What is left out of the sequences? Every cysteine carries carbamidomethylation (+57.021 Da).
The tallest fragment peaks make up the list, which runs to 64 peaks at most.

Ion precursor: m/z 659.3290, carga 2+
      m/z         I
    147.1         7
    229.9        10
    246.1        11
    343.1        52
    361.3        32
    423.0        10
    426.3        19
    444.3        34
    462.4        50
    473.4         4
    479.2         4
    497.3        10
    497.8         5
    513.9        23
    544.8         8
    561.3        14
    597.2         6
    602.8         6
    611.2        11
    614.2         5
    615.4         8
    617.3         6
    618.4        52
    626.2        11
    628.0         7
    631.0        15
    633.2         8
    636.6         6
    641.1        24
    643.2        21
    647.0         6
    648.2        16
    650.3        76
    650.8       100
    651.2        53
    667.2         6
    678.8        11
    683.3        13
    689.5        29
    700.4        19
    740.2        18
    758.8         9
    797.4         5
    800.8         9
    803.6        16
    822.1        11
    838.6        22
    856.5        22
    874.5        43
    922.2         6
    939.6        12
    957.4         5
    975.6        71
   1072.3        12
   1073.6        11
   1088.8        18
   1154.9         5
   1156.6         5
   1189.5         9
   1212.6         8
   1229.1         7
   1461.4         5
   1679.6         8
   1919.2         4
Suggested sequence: NDLTANAGVTDVK
Confidence: 99%
Modifications: none
Molecular formula: C54H92N16O22
Precursor error: -10.4 ppm
Protein: 4-hydroxybutyryl-CoA dehydratase (dnm_056620, A0A975GQ26)
Precursor neutral mass: 1316.643 Da
Order taken from the database: N1-D2
Marked peaks: y1 (147.1), y2 (246.1), b3 (343.1), y3 (361.3), b4-H2O (426.3), b4 (444.3), y4 (462.4), b5-H2O (497.3), y11^2+ (544.8), y5 (561.3), y6 (618.4), prec-H2O^2+ (650.8), b7-NH3 (683.3), y7 (689.5), b7 (700.4), y8 (803.6), b9-H2O (838.6), b9 (856.5), y9 (874.5), b10-H2O (939.6), y10 (975.6), y11 (1088.8)

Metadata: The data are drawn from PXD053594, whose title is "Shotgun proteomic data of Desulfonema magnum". The sample material stems from Desulfonema magnum str. Montpellier. Conditions of this sample: material: cells; medium: butyrate; extract: whole-cell lysate, in-solution tryptic digest (shotgun). Enzymatic digestion was performed using trypsin. The measurements were made on Bruker Daltonics amaZon series. Fragment tolerance: 0.5 m/z.